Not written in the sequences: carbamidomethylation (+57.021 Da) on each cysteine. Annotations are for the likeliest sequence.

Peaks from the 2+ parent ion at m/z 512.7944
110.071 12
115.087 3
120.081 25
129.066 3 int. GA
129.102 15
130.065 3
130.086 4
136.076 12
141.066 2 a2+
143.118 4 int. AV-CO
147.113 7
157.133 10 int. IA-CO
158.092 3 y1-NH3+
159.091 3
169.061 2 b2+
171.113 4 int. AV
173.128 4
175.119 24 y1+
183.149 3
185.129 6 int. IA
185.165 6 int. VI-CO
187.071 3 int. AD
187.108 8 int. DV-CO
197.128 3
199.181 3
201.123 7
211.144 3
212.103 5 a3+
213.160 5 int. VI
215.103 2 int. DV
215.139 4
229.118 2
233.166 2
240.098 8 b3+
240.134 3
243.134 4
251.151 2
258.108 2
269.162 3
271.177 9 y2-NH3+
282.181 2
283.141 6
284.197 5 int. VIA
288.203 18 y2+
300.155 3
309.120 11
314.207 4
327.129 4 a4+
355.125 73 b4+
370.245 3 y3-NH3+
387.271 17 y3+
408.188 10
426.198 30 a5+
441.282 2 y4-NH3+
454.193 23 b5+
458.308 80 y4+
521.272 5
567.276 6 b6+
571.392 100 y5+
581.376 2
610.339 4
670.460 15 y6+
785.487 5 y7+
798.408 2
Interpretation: (-17.03)-QGADVIAVIR (confidence 99%)
Molecular formula: C45H77N13O14; Calculated mass: 1023.5713 Da; Precursor mass error: +2.9 ppm; Matched intensity: 73%; Cleavages seen: 8 of 9

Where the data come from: Enzyme: trypsin. Measured on Orbitrap Exploris 480 (HCD).